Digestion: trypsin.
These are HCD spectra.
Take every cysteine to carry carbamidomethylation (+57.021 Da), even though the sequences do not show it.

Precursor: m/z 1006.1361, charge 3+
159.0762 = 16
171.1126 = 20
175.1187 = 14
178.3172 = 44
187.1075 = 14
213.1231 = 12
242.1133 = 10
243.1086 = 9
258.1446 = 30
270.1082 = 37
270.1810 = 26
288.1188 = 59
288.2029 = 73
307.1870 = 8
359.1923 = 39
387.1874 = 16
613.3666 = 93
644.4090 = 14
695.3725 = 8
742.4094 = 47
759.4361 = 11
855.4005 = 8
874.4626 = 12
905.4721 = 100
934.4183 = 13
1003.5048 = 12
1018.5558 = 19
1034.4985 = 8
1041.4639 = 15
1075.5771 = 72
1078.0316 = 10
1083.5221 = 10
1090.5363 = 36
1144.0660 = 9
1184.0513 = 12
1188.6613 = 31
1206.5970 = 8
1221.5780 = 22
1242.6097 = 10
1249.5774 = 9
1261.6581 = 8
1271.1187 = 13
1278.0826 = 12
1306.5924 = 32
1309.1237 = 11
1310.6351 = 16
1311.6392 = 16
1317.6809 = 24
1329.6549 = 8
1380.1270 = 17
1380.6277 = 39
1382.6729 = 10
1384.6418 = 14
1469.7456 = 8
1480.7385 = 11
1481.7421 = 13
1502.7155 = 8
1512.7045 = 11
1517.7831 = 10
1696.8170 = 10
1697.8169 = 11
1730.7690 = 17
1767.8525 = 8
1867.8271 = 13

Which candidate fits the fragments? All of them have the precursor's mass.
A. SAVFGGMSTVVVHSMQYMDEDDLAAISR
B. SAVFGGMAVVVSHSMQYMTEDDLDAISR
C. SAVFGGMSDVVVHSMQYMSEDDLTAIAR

SAVFGGMSDVVVHSMQYMSEDDLTAIAR, listed as C. For the b and y ions, the match counts are 8 for A, 11 for B and 19 for C.

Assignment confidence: 99%
Peak assignments:
  742.4094 y7-NH3+
  1380.6277 y25++ iso1
  1090.5363 y10+
  1306.5924 y24++
  258.1446 b3+
  1221.5780 y11+
  1730.7690 y15+
  1380.1270 y25++
  159.0762 b2+
  1384.6418 y12+
  644.4090 y6+
  175.1187 y1+
  1867.8271 y16+
  934.4183 y16++
  874.4626 y8+
  1003.5048 y9+
  1184.0513 y21++
  1278.0826 y23++
  759.4361 y7+
  1512.7045 y13+
  1249.5774 y22++
Probable co-eluting peptide: ATDVPTYVEHGAADLGVAGKDVLMEYGGQGLYEPLDLR (4+), giving b3+ 288.1188, y2+ 288.2029, b4+ 387.1874, y5+ 613.3666, y7+ 905.4721, y8+ 1018.5558, y9+ 1075.5771, y12+ 1317.6809, y13+ 1480.7385, b17+ 1696.8170, b18+ 1767.8525